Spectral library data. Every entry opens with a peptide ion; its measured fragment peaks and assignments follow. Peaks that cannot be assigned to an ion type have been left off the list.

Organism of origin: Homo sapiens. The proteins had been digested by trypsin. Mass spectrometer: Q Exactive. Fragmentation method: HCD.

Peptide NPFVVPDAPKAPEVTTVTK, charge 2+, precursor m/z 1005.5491
120.08 / 15 <F immonium>
129.10 / 7 <y1-H2O>
130.09 / 3 <y1-NH3>
147.11 / 3 <y1>
184.11 / 3 <a2>
212.10 / 16 <b2>
217.13 / 4 <int. PF-CO>
245.13 / 6 <int. PF>
247.14 / 5 <int. FV>
248.16 / 8 <y2>
331.18 / 5 <a3>
341.16 / 8 <b3-H2O>
342.14 / 7 <b3-NH3>
344.20 / 11 <int. PFV>
347.23 / 2 <y3>
359.17 / 44 <b3>
430.24 / 9 <a4>
440.23 / 5 <b4-H2O>
441.21 / 13 <b4-NH3>
443.26 / 6 <int. PFVV>
448.27 / 3 <y4>
458.24 / 56 <b4>
529.31 / 6 <a5>
540.28 / 17 <b5-NH3>
549.32 / 4 <y5>
557.31 / 24 <b5>
580.30 / 3 <int. PDAPKA>
648.39 / 4 <y6>
727.40 / 19 <y14^2+>
776.93 / 10 <y15^2+>
840.42 / 5 <b8>
874.49 / 18 <y8>
945.52 / 8 <y9>
948.52 / 3 <y18^2+>
997.03 / 4 <precursor-NH3^2+>
1136.61 / 2 <b11>
1170.67 / 19 <y11>
1241.71 / 17 <y12>
1356.74 / 5 <y13>
1435.78 / 6 <y14-H2O>
1453.79 / 100 <y14>
1552.86 / 25 <y15>
1651.92 / 5 <y16>
Posterior probability: 99%

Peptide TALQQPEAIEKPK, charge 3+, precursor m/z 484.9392
101.07 / 36 <Q immonium>
102.06 / 11 <E immonium>
129.10 / 61 <y1-H2O>
130.09 / 10 <y1-NH3>
145.10 / 100 <a2>
147.11 / 11 <y1>
157.13 / 18 <int. AL-CO>
173.09 / 65 <b2>
185.13 / 13 <int. AL>
199.11 / 18 <int. PE-CO>
209.09 / 5 <int. PE-H2O>
226.15 / 13 <y2-H2O>
227.10 / 26 <int. PE>
240.13 / 22 <int. EK-H2O>
242.15 / 55 <y4-H2O^2+>
244.17 / 53 <y2>
257.12 / 19 <int. QQ>
258.14 / 9 <int. EK>
286.18 / 15 <b3>
298.14 / 17 <int. PEA>
314.17 / 7 <int. EAI>
370.21 / 15 <int. LQQ>
372.26 / 22 <y3>
411.22 / 9 <int. PEAI>
414.23 / 18 <b4>
456.26 / 34 <y8^2+>
483.29 / 8 <y4-H2O>
501.30 / 39 <y4>
511.29 / 22 <y9-H2O^2+>
524.28 / 8 <b5-H2O>
525.26 / 7 <b5-NH3>
540.26 / 14 <int. PEAIE>
542.29 / 23 <b5>
575.32 / 13 <y10-H2O^2+>
614.39 / 29 <y5>
668.36 / 16 <int. PEAIEK>
685.42 / 57 <y6>
796.46 / 8 <y7-H2O>
814.47 / 19 <y7>
911.52 / 90 <y8>
1021.56 / 5 <y9-H2O>
1022.55 / 15 <y9-NH3>
1039.58 / 10 <y9>
Posterior probability: 99%

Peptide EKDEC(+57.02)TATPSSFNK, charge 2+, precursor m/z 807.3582
120.08 / 9 <F immonium>
129.10 / 64 <y1-H2O>
130.09 / 10 <y1-NH3>
147.11 / 22 <y1>
240.13 / 31 <b2-H2O>
244.13 / 12 <y2-NH3>
245.08 / 4 <int. DE>
258.14 / 5 <b2>
261.16 / 16 <y2>
355.16 / 11 <b3-H2O>
373.17 / 14 <b3>
391.20 / 3 <y3-NH3>
408.22 / 9 <y3>
484.20 / 5 <b4-H2O>
495.25 / 11 <y4>
502.22 / 9 <b4>
644.23 / 8 <b5-H2O>
661.33 / 11 <y6-H2O>
662.25 / 5 <b5>
662.31 / 11 <y6-NH3>
679.34 / 100 <y6>
742.84 / 10 <y13^2+>
780.39 / 30 <y7>
798.35 / 44 <precursor-H2O^2+>
816.31 / 4 <b7-H2O>
851.43 / 27 <y8>
917.36 / 15 <b8-H2O>
934.46 / 4 <y9-H2O>
935.37 / 18 <b8>
952.47 / 30 <y9>
1112.50 / 29 <y10>
1223.54 / 4 <y11-H2O>
1241.55 / 16 <y11>
1338.56 / 4 <y12-H2O>
1356.57 / 39 <y12>
Posterior probability: 99%